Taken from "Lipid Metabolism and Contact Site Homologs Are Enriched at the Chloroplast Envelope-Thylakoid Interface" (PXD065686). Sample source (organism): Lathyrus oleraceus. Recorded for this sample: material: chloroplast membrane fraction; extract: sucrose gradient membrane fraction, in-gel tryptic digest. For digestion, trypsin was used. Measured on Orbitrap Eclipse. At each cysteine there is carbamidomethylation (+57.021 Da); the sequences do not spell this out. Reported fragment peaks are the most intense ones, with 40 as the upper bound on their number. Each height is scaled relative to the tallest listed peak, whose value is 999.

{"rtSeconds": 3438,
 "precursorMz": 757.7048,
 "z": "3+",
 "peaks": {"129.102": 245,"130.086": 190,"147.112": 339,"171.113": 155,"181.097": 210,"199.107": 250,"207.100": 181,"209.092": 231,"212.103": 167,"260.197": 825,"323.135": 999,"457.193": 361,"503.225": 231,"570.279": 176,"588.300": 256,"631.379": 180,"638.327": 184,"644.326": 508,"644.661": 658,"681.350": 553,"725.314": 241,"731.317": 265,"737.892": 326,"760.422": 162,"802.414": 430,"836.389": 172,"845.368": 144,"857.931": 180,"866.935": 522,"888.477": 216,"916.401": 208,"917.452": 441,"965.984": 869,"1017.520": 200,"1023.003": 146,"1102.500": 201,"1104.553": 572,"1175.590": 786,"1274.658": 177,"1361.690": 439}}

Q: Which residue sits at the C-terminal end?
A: The residue is lysine (K).

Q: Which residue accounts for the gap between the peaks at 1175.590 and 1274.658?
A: Delta = 99.068; match: valine (V) (residue mass 99.068).

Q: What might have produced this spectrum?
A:
1. EPNPTEEISVASEQEKQDIK 99%

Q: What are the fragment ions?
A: 129.102 y(1)-H2O; 130.086 y(1)-NH3; 147.112 y(1); 171.113 int. VA; 199.107 a(2); 209.092 b(2)-H2O; 212.103 int. PN; 260.197 y(2); 323.135 b(3)-H2O; 457.193 int. PTEE; 570.279 int. PTEEI; 588.300 y(10)²⁺; 631.379 y(5); 644.326 y(17)³⁺; 644.661 y(17)³⁺+i; 681.350 y(12)²⁺; 737.892 y(13)²⁺; 760.422 y(6); 802.414 y(14)²⁺; 857.931 y(15)-H2O²⁺; 866.935 y(15)²⁺; 888.477 y(7); 917.452 y(16)²⁺; 965.984 y(17)²⁺; 1017.520 y(8); 1023.003 y(18)²⁺; 1104.553 y(9); 1175.590 y(10); 1274.658 y(11); 1361.690 y(12)